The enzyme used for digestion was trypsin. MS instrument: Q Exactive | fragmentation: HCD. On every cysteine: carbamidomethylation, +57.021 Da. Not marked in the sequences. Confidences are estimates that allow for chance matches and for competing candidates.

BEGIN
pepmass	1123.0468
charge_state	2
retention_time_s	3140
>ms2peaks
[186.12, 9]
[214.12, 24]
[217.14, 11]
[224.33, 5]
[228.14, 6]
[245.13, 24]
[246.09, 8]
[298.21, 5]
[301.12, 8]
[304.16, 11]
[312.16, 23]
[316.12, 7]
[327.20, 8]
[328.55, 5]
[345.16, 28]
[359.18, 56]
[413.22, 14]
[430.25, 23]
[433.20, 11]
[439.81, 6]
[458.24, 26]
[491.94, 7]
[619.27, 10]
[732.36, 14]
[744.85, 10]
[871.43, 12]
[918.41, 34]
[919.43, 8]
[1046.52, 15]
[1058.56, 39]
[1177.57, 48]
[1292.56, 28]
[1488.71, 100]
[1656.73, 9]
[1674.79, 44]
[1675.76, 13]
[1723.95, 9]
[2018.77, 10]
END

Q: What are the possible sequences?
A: {"IMNVLGEPVDMKGEIGEEER": 0.99}

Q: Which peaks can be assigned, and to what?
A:
304.16	y2
433.20	y3
619.27	y5
732.36	y6
918.41	y8
1046.52	y9
1177.57	y10
1292.56	y11
1488.71	y13
744.85	y13 2+
1674.79	y15
245.13	b2
359.18	b3
458.24	b4
1656.73	y15-H2O
217.14	a2
430.25	a4
186.12	internal-KG
214.12	internal-NV
246.09	internal-MN
312.16	internal-PVD
316.12	internal-GEE
327.20	internal-NVL
345.16	internal-MNV

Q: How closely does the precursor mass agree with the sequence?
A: The error is +1.1 ppm, given a calculated m/z of 1123.0456.

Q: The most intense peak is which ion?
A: The ion observed at m/z 1488.71 is y13. It represents the last 13 residues (PVDMKGEIGEEER), charge 1+.

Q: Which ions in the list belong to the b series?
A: b2, b3 and b4.